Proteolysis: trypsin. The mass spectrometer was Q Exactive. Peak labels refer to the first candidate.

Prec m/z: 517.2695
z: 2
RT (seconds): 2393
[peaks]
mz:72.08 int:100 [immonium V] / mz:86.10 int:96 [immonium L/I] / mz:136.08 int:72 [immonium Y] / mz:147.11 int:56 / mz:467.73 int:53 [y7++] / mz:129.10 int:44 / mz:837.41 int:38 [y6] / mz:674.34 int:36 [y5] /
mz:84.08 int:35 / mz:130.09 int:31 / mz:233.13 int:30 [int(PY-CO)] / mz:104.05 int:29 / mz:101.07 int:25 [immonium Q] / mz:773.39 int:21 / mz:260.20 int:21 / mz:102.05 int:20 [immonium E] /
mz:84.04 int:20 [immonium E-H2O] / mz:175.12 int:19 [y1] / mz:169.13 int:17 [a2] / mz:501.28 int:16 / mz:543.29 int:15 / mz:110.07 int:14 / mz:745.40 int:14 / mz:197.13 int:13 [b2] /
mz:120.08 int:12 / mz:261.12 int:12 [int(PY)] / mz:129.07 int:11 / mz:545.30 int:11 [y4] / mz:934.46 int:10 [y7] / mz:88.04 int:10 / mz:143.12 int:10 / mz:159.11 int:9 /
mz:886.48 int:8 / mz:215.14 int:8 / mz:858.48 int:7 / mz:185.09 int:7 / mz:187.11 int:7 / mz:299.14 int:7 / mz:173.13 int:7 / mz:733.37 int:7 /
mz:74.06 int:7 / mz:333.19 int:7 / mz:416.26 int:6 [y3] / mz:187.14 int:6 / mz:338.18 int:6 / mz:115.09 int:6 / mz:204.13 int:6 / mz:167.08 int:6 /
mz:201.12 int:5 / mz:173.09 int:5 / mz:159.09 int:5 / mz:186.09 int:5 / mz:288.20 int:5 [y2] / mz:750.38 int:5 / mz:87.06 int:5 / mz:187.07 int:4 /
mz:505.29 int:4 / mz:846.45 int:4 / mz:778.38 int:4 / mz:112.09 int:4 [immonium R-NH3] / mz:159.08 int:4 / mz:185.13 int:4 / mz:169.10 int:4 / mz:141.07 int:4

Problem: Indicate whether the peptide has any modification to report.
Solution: None.

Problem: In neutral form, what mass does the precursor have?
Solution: Evaluating 2 × (m/z − 1.00728) gives 1032.524 Da.

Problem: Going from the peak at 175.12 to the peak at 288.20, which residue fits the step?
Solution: The gap equals 113.08 and corresponds to leucine or isoleucine (L/I), which has a residue mass of 113.08.

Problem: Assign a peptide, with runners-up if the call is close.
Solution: VPYEEQLR (0.99)

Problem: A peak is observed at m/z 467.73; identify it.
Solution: The signal at m/z 467.73 is annotated y7++: the last 7 residues (PYEEQLR), charge 2+.

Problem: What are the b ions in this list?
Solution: b2.